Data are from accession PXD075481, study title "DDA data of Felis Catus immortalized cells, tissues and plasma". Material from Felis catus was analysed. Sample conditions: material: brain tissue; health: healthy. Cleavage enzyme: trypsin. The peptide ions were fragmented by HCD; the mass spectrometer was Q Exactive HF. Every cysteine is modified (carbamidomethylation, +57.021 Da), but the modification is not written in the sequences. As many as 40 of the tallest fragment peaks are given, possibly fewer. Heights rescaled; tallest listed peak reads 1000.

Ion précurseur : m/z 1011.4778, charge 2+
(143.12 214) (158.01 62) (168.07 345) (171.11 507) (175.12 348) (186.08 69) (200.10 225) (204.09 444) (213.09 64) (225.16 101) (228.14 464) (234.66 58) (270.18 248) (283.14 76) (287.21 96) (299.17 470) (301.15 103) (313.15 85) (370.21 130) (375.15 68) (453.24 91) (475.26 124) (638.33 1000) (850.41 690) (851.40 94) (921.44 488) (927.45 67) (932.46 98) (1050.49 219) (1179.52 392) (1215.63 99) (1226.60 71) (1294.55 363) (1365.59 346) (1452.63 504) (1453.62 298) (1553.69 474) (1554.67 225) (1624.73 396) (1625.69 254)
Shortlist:
1. VAVQATSADEEAPDYGSGVR (99%)
Monoisotopic mass: 2020.9338 Da | Precursor mass error: +3.6 ppm | Bonds covered: 14 of 19 | Protein match: plus-end-directed kinesin ATPase (KIF1A, A0ABI7X7F2) | Protein's organism: Felis catus | Order taken from the database: V1-A2, P13-D14, G16-V19
Fragment ions: a2 at 143.12 | b2 at 171.11 | y1 at 175.12 | internal QA at 200.10 | internal PD at 213.09 | internal VQ at 228.14 | b3 at 270.18 | internal QAT-H2O at 283.14 | internal AVQ at 299.17 | internal QAT at 301.15 | internal AVQA at 370.21 | internal TSAD at 375.15 | y5 at 475.26 | y6 at 638.33 | y8 at 850.41 | y9 at 921.44 | y10 at 1050.49 | y11 at 1179.52 | y12 at 1294.55 | y13 at 1365.59 | y14 at 1452.63 | y15 at 1553.69 | y16 at 1624.73